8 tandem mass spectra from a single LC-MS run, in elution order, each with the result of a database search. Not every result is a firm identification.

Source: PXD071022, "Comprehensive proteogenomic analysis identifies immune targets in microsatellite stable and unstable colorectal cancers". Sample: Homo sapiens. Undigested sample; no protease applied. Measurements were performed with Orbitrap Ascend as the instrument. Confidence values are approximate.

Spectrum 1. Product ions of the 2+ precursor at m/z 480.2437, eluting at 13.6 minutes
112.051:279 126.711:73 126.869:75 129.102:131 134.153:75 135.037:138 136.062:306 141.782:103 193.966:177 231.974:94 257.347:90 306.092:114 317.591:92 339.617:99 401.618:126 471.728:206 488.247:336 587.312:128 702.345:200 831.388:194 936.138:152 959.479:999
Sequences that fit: {"KEDVPSER": "near certain"}
Formula: C39H66N12O16
Calculated mass: 958.4720 Da
Organism: Bos taurus
Labelled peaks: 471.728 = prec-NH3++, 488.247 = y4+, 587.312 = y5+, 702.345 = y6+, 831.388 = y7+, 959.479 = prec+

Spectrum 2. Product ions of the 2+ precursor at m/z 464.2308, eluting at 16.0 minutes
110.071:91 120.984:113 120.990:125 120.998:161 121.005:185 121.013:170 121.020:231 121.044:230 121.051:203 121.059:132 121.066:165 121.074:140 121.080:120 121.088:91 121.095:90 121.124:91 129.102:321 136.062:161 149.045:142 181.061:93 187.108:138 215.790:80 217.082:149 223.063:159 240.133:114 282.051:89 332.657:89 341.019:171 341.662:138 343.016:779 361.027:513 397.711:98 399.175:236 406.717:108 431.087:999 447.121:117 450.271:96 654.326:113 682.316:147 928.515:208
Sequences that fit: unidentified

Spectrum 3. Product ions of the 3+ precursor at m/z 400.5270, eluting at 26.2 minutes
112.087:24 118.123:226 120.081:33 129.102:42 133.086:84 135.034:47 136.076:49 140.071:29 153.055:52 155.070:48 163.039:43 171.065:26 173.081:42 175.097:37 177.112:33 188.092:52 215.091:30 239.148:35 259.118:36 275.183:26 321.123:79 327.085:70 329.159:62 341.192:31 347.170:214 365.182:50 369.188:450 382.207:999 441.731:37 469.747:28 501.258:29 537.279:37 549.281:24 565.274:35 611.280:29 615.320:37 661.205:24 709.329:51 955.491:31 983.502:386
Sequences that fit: unknown

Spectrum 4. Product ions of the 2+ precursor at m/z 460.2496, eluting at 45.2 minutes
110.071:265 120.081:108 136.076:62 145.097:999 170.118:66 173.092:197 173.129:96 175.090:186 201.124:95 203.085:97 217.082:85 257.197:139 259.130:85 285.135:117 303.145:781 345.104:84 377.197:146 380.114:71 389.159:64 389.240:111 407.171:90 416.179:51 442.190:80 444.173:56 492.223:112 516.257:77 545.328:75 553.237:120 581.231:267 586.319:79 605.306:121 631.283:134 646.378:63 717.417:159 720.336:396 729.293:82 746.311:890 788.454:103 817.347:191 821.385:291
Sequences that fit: {"MAATGVKEL": "very likely"}
Formula: C39H70N10O13S
Calculated mass: 918.4845 Da
Organism: Homo sapiens
Labelled peaks: 175.090 = a2+, 203.085 = b2+, 389.240 = y3+, 545.328 = y5+, 646.378 = y6+, 717.417 = y7+, 788.454 = y8+
Likely interfering peptide: TADDNVHF/2 at m/z 459.70, with 173.092 = b2+, 303.145 = y2+, 516.257 = y4+, 631.283 = y5+, 746.311 = y6+, 817.347 = y7+

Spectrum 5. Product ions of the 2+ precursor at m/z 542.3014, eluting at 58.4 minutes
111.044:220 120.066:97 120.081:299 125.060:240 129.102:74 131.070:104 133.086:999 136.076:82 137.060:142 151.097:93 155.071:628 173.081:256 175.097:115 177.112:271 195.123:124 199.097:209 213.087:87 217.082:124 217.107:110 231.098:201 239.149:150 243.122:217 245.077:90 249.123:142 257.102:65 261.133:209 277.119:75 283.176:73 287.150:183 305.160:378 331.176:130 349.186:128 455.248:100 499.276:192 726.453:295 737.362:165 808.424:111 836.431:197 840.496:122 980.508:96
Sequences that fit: no reliable match

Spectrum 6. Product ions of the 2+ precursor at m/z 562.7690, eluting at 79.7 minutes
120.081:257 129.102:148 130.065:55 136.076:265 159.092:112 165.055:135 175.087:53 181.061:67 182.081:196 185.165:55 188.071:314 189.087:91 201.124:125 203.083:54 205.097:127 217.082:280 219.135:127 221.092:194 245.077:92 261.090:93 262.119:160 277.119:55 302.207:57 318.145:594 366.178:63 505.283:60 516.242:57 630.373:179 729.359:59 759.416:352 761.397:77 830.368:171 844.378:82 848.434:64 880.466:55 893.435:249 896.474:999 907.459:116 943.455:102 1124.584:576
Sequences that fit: unknown

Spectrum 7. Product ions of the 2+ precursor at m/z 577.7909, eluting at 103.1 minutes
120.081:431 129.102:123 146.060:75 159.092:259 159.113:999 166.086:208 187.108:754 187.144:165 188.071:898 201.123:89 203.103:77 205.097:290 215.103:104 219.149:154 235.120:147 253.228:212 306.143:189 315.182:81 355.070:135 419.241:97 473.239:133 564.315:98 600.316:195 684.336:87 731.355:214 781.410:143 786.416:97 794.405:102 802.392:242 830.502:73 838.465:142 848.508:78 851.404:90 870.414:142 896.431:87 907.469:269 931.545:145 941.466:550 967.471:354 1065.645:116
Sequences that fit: unknown

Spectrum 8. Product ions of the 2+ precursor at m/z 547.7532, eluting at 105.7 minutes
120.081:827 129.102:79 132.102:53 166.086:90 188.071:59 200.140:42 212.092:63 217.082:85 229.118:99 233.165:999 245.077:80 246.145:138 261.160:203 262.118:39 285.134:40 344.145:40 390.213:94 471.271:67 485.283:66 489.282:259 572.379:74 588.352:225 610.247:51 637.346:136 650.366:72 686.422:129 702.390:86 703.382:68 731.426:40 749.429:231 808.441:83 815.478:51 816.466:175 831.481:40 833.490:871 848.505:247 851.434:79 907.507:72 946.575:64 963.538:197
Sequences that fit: {"EELIFHCGF": "long shot", "DEFEQLSNL": "long shot"}
The fragments do not clearly separate these candidates.
Labelled peaks, assuming the first: 120.081 = immonium F, 166.086 = y1+, 610.247 = y5+
Likely interfering peptide: FLFNKVVNL/2 at m/z 547.32, with 132.102 = y1+, 246.145 = y2+, 261.160 = b2+, 572.379 = y5+, 650.366 = b5+, 686.422 = y6+, 833.490 = y7+, 848.505 = b7+, 946.575 = y8+